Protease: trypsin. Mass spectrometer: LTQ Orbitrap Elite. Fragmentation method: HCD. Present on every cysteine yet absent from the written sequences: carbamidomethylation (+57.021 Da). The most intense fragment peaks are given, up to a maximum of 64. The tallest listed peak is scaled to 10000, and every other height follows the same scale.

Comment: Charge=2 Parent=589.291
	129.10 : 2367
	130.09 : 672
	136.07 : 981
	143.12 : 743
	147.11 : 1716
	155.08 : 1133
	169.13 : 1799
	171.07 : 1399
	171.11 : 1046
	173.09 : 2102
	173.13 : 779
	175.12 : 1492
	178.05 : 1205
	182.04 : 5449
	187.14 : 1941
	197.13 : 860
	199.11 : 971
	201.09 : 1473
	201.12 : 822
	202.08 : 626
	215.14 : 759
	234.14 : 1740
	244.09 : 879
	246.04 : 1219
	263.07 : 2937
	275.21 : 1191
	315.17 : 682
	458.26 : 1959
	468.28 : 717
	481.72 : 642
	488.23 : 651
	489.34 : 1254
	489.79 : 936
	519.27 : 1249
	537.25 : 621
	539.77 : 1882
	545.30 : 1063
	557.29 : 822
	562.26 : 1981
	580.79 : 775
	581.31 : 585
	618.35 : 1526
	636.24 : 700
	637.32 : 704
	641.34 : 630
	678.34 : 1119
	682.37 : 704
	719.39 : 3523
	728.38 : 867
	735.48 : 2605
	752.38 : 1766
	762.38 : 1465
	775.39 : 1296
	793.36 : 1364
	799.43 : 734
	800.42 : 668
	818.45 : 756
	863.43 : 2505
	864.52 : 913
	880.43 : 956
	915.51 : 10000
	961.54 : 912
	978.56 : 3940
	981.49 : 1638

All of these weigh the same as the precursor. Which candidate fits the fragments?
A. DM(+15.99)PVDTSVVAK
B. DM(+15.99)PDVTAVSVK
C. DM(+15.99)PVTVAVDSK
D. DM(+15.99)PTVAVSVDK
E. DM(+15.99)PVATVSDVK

Final answer: C, DM(+15.99)PVTVAVDSK. A count of matched b and y ions gives 6 for A, 5 for B, 9 for C, 6 for D and 6 for E.

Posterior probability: 0.99
Ion assignments: 147.11 = y1 | 234.14 = y2 | 519.27 = y5 | 618.35 = y6 | 719.39 = y7 | 818.45 = y8 | 915.51 = y9 | 458.26 = y9^2 | 263.07 = b2 | 129.10 = y1-H2O | 130.09 = y1-NH3 | 557.29 = precursor-CH4SO^2 | 468.28 = internal PVTVA